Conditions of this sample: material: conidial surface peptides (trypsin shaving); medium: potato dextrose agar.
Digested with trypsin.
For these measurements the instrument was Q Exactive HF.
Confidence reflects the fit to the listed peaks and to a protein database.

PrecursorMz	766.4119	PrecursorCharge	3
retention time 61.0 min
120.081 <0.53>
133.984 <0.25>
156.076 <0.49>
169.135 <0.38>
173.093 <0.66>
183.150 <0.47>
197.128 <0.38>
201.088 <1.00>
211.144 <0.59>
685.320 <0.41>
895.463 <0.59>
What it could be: {"EAVPVVGGHSGVTIVPLLSQSNH": "tentative"}
Neutral mass: 2296.214 Da
Peak assignments:
120.081 <0.53> ?
133.984 <0.25> ?
156.076 <0.49> y1
169.135 <0.38> VP-CO internal
173.093 <0.66> a2
183.150 <0.47> PL-CO internal
197.128 <0.38> VP internal
201.088 <1.00> b2
211.144 <0.59> PL internal
685.320 <0.41> y6
895.463 <0.59> y8